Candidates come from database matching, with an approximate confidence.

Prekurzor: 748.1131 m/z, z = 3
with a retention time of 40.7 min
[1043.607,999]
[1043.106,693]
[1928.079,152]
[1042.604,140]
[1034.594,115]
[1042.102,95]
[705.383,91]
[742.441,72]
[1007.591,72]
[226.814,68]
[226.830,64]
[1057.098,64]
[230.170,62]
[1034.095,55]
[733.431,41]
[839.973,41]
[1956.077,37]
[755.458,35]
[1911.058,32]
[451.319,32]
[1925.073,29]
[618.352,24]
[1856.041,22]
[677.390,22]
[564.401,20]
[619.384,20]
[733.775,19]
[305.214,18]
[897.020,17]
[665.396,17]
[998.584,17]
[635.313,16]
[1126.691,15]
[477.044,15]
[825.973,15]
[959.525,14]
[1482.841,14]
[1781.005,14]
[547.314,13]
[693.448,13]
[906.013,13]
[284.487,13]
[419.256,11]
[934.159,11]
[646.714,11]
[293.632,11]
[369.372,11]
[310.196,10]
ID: (+304.21)-TGRNPQ(+0.98)TGK(+304.21)EIK(+304.21) - fair, 65%
Observed mass: 2241.317 Da
Peak labels:
m/z 742.441: precursor-NH3+++
m/z 733.431: b4
m/z 839.973: b10++
m/z 755.458: y8++
m/z 451.319: y1
m/z 564.401: y2
m/z 619.384: b3
m/z 305.214: tag ion
m/z 959.525: b6
m/z 693.448: y3
m/z 310.196: b3++

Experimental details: Cleavage enzyme: trypsin. Instrument used: Orbitrap Fusion Lumos.